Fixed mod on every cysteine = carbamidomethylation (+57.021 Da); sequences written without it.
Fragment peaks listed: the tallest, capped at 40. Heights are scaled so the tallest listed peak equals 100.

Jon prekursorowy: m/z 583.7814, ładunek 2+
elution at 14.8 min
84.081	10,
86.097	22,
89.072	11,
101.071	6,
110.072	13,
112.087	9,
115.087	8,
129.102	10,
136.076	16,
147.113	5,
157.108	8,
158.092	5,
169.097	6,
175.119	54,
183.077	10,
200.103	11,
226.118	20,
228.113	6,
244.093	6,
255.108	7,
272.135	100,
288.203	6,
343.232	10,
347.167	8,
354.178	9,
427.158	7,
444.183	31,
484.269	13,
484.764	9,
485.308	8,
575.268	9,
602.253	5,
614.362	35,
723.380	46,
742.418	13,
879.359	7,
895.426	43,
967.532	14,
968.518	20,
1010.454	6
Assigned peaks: 175.119 = y_1 +R, 288.203 = y_2 +I, 723.380 = y_6, 895.426 = y_8 +GD, 1010.454 = y_9 +N(deam), 272.135 = b_2 +RN(deam), 444.183 = b_4 +GD, 602.253 = b_6 +GT, 879.359 = b_8 +YN, 157.108 = y_1-H2O, 158.092 = y_1-NH3, 255.108 = b_2-NH3, 427.158 = b_4-NH3, 575.268 = parent-NH3++, 86.097 = immonium L/I, 112.087 = immonium R-NH3, 136.076 = immonium Y
Candidate sequences:
1. RN(deam)GDGTYNIR 99%
Chemical formula: C47H75N17O18
Precursor mass error: +0.6 ppm
Matched intensity: 59%
Protein match: Acyl-CoA dehydrogenase (MXAN_4671, Q1D3D6)
Position in protein: 186-195
Organism: Myxococcus xanthus
Order not fixed by the main ion series: G3-D4, G5-T6, Y7-N8

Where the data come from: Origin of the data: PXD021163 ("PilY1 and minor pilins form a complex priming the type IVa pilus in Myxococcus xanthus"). The origin of the sample is Myxococcus xanthus DK 1622. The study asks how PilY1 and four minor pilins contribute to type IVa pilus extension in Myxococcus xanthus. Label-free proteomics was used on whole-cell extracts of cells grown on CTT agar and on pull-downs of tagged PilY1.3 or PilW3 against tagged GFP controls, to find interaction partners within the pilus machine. Recorded for this sample: strain: DK1622 derivative. The proteins were cleaved with trypsin. Measurements were performed with Q Exactive as the instrument.